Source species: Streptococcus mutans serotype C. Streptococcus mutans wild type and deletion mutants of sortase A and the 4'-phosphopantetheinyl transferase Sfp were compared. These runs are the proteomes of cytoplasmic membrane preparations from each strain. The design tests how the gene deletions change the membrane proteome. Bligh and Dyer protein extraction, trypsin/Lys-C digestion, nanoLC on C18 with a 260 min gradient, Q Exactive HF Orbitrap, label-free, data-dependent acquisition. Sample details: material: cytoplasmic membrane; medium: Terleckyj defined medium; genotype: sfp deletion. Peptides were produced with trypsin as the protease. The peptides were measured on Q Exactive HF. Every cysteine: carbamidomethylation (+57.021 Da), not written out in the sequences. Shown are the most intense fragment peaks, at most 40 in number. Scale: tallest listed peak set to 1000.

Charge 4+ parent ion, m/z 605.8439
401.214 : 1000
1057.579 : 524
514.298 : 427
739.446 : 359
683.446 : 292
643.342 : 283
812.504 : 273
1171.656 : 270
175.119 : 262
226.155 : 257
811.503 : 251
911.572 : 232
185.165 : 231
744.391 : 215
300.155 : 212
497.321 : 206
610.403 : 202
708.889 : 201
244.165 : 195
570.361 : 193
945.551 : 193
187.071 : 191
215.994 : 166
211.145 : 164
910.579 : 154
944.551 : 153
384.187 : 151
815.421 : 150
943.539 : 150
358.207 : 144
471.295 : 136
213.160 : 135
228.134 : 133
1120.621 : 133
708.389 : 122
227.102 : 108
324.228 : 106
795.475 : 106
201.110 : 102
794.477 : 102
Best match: VRQIIEFGNPKPLLATEIPER (0.90)
PTMs: none
Intensity explained: 55%
Cleavages seen: 11 of 20
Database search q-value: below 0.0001
Organism: Streptococcus mutans
Ion assignments:
ion	m/z
y1	175.119
y3++	201.110
PL internal	211.145
PK internal	226.155
PE internal	227.102
PLL internal	324.228
y3-NH3	384.187
y3	401.214
b4	497.321
y4	514.298
b5	610.403
y5	643.342
b6	739.446
y6	744.391
b14-H2O++	794.477
y7	815.421
b8	943.539
b8 M+1	944.551
b9	1057.579